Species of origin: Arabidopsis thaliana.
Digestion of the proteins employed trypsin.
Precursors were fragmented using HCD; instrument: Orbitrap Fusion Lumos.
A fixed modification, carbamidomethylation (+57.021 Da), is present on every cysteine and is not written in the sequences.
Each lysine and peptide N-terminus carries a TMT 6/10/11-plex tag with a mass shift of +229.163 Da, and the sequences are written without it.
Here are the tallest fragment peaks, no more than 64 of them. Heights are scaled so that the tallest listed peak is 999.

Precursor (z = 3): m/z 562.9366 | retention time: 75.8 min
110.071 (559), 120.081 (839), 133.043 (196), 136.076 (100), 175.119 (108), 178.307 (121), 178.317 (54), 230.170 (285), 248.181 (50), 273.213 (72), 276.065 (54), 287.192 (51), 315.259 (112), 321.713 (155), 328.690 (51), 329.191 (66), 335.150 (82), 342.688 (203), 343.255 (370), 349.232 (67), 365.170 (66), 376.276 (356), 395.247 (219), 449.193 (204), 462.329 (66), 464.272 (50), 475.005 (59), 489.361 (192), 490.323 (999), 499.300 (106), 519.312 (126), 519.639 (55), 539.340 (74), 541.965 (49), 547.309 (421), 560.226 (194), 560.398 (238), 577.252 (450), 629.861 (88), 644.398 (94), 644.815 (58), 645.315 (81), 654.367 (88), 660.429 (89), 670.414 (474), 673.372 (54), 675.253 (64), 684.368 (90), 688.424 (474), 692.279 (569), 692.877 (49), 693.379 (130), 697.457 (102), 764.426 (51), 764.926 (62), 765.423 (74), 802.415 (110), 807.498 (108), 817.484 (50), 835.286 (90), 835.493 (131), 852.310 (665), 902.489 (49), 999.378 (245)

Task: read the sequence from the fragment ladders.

For precursor m/z 562.9366 and charge 3+: neutral mass 1685.788 Da.

Starting from water plus a proton (19.018), the y series reads from the C-terminus:
y1 175.119: +156.101 = R
y2 335.150: +160.031 = C(+57.02)
y3 449.193: +114.043 = N
y4 577.252: +128.059 = Q
y5 692.279: +115.027 = D
y6 852.310: +160.031 = C(+57.02)
y7 999.378: +147.068 = F
Going from the last y ion to the whole peptide (MH+): 687.42 = residues left unassigned

b fragments, read from the N-terminus, starting with one proton (1.007):
b1 343.255: +342.248 = L/I with the terminal +229.16
b2 490.323: +147.068 = F
b4 688.424: +198.101 = possibly P + T (order not shown)
b5 835.493: +147.069 = F

So far the sequence reads LF[198.101]FCDQNCR, with masses in place of the unread parts. L = Leu or Ile.

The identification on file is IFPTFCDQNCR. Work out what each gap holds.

The gap of 198.101 is PT, calculated 198.100.
Whole peptide: calculated 1685.786 Da, measured 1685.788.

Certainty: firm, 99%
Ion assignments: imm F at 120.081 | imm C(cam) at 133.043 | y1+ at 175.119 | tag ion at 230.170 | int CD at 276.065 | a1+ at 315.259 | y2+ at 335.150 | b1+ at 343.255 | y3+ at 449.193 | a2+ at 462.329 | b2+ at 490.323 | y4-NH3+ at 560.226 | y4+ at 577.252 | a4+ at 660.429 | b4-H2O+ at 670.414 | y5-NH3+ at 675.253 | b4+ at 688.424 | y5+ at 692.279 | a5+ at 807.498 | b5-H2O+ at 817.484 | y6-NH3+ at 835.286 | b5+ at 835.493 | y6+ at 852.310 | y7+ at 999.378